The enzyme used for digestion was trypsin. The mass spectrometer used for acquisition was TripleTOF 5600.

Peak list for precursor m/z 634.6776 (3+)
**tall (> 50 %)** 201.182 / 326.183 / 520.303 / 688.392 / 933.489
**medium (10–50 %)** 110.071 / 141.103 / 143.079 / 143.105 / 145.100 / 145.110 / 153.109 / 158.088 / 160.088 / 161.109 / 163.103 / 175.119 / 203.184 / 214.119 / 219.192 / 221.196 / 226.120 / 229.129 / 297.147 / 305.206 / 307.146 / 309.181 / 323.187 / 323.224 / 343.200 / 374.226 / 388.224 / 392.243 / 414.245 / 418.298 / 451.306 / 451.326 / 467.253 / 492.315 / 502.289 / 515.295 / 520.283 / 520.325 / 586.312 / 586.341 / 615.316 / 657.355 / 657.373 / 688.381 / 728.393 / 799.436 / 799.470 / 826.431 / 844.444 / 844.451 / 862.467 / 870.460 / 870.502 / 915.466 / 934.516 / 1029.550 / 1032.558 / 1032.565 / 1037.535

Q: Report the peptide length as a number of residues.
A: The peptide is 18 residues long.

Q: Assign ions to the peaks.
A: y1 = 175.119; y4 = 414.245; y5 = 515.295; y6 = 586.341; y7 = 657.373; y8 = 728.393; y9 = 799.436; b1 = 392.243; b2 = 520.303; b4 = 688.392; b6 = 862.467; b7 = 933.489; b8 = 1032.565; y2-NH3 = 229.129; y3-NH3 = 326.183; b2-H2O = 502.289; b6-H2O = 844.444; b7-H2O = 915.466; a2 = 492.315; int AAA = 214.119

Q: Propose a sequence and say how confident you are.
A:
1. (itraq8)-SQPASSAVAAAAATAPAR, high